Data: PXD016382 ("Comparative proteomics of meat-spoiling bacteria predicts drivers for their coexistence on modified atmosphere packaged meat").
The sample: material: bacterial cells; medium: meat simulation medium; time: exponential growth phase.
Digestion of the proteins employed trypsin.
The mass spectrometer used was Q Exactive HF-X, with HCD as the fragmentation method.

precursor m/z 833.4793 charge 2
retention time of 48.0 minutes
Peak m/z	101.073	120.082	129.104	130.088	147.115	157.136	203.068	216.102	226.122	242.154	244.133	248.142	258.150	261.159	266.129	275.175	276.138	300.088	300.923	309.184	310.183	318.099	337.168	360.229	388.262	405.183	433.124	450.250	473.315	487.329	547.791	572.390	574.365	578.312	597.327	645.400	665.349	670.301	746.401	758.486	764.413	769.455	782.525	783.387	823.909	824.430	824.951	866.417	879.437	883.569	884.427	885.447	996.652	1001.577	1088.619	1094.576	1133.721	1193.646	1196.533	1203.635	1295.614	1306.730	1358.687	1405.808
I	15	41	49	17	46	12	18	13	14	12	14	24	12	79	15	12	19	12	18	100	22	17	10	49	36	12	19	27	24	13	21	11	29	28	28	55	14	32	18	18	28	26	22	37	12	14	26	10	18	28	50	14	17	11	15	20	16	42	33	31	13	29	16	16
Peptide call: (cam)-AFEQHLTPIVIVNK, probability 0.80
Labelled peaks:
y2: 261.159
b7: 884.427
y1-H2O: 129.104
y3: 360.229
y1: 147.115
b10: 1193.646
Imm-F: 120.082
b6: 783.387
b5: 670.301
b11: 1306.730
b10²⁺: 597.327
y8: 883.569
y13²⁺: 769.455
a2: 248.142
y4: 473.315
y7: 782.525
b9²⁺: 547.791
b9: 1094.576
b2: 276.138
y1-NH3: 130.088
y9: 996.652
y10: 1133.721
b12: 1405.808
QH internal: 266.129
a1: 101.073
y2-NH3: 244.133
b3: 405.183
y5: 572.390
b7-H2O: 866.417